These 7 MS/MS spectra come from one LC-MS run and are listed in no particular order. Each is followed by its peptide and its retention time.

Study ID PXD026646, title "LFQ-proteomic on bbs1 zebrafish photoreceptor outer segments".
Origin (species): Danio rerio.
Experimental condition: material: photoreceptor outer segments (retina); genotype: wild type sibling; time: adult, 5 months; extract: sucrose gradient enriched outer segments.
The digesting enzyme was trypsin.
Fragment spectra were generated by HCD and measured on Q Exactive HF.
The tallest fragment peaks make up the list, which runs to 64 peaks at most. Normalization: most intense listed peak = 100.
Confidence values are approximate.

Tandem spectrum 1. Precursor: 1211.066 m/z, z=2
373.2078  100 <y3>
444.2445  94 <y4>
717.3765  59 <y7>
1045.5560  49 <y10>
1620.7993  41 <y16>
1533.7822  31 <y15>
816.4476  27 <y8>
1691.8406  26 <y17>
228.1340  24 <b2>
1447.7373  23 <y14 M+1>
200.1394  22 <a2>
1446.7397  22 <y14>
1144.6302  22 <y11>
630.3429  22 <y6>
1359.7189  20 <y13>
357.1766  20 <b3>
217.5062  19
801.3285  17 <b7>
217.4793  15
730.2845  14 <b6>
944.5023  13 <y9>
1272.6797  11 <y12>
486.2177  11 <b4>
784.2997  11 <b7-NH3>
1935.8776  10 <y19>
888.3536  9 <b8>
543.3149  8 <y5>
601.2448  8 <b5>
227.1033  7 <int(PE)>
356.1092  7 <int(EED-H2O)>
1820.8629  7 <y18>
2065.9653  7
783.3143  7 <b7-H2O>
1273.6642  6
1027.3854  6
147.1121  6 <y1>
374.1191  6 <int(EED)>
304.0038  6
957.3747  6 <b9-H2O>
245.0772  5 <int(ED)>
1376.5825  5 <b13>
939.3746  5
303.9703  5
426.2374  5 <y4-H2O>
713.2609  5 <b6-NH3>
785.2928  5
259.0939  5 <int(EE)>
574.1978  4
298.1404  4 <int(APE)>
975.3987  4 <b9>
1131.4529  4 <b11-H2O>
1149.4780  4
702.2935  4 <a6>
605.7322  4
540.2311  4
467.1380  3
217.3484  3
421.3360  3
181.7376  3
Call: NIEEDEASSSSQVTQVSSVAPEK
Assignment confidence: 0.99
Elution time: 48.0 minutes

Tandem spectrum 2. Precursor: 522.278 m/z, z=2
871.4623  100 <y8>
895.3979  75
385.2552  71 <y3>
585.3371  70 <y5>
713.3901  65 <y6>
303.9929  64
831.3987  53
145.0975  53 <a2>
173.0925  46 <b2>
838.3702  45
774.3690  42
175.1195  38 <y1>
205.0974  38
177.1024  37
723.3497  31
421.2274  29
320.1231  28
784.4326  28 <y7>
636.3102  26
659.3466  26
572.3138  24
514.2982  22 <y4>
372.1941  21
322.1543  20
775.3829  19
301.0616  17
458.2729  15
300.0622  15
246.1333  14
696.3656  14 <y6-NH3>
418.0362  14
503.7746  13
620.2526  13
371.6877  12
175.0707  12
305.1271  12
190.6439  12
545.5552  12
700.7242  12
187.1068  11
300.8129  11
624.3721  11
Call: TASAQAEPIR
Assignment confidence: 0.99
Elution time: 21.4 minutes

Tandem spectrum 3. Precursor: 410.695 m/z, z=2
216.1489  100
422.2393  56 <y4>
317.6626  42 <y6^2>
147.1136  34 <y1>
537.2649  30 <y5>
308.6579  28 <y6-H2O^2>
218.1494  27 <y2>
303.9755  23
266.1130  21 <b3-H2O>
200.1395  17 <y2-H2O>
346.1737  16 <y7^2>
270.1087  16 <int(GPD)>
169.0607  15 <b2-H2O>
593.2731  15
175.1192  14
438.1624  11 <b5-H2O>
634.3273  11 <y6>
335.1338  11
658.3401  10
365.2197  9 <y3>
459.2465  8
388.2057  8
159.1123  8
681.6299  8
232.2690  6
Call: EGPDGFAK
Assignment confidence: 0.99
Elution time: 24.2 minutes

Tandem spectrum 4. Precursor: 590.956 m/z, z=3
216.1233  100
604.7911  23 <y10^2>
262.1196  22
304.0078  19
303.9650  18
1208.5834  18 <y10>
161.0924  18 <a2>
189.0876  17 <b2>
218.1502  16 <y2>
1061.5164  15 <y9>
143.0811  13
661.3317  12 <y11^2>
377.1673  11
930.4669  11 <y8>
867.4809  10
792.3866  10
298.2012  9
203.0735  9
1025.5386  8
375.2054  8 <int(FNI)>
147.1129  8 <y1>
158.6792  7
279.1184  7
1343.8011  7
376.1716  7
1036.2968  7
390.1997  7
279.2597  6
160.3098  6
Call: STFNIFMAEHFVEAK
Assignment confidence: 0.99
Elution time: 93.8 minutes

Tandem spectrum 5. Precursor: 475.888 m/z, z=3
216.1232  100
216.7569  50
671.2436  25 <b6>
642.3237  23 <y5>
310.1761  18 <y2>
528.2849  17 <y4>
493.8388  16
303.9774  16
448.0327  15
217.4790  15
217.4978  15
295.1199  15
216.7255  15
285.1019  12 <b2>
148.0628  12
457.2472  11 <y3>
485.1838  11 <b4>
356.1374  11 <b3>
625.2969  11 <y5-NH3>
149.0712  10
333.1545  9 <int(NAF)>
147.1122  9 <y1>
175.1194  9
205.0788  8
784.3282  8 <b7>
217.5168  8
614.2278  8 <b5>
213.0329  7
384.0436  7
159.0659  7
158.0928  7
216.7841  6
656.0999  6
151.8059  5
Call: M(ox)HAEEGLNAFYK
Assignment confidence: 0.99
Elution time: 44.9 minutes

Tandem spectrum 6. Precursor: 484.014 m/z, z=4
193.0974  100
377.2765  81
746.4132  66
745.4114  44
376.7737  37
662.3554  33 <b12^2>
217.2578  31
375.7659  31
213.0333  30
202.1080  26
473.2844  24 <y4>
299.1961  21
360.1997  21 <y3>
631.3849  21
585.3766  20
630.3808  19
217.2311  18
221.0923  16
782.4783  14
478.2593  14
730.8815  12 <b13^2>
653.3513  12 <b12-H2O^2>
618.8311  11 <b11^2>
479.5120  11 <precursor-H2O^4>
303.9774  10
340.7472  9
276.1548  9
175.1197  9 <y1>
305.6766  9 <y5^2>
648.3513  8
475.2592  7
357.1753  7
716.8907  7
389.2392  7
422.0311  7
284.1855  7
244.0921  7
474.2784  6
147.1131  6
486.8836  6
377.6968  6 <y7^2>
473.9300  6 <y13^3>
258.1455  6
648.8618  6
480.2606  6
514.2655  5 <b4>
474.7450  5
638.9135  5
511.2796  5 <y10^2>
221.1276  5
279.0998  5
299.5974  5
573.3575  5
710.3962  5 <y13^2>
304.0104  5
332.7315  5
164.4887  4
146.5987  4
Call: RDLEIERPVAGSHINAR
Assignment confidence: 0.99
Elution time: 33.8 minutes

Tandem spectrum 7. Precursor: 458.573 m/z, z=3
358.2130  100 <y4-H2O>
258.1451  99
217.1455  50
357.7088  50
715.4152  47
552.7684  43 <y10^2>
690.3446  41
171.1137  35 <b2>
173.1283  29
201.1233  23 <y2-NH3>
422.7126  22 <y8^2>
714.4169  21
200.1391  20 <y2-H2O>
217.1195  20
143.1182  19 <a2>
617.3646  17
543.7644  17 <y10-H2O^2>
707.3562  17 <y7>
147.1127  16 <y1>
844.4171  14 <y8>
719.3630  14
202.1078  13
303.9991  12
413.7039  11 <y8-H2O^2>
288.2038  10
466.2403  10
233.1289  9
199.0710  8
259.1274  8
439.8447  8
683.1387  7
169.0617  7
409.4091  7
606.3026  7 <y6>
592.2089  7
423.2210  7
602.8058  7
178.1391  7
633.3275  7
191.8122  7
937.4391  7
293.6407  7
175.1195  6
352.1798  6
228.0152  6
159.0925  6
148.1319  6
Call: VAVPYHTTEGTAK
Assignment confidence: 0.99
Elution time: 27.9 minutes